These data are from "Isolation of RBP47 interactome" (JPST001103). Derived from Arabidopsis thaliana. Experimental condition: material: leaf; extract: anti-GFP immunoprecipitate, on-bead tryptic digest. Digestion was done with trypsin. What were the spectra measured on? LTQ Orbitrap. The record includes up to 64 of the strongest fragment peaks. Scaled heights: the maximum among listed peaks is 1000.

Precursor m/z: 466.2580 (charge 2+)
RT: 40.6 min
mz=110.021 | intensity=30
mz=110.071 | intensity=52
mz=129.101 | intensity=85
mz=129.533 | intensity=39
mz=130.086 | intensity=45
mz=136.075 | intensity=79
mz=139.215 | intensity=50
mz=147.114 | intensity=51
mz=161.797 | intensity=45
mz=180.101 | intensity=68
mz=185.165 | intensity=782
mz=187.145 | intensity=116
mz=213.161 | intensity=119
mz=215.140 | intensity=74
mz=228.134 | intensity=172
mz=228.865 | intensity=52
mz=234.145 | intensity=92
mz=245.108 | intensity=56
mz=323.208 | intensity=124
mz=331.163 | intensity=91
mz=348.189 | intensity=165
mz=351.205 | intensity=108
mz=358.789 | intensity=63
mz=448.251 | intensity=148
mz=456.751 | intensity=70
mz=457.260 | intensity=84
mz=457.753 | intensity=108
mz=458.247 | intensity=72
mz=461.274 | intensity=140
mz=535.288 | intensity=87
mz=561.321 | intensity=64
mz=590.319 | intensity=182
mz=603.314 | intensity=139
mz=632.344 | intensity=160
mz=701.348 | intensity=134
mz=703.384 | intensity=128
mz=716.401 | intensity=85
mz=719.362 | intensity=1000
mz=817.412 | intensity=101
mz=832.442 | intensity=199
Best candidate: VIEELNSK
Probability correct: 0.99
Also possible: -
Molecular formula: C40H70N10O15
Mass error: -0.8 ppm
Cleavages seen: 7 of 7
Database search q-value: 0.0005
Order not fixed by the main ion series: none
Peak assignments:
ion	m/z
y1-18	129.101
y1-17	130.086
y1	147.114
a2	185.165
b2	213.161
LN internal	228.134
y2	234.145
y3-17	331.163
y3	348.189
parent-18^2	457.260
parent-17^2	457.753
y4	461.274
y5	590.319
y6-18	701.348
y6	719.362
y7	832.442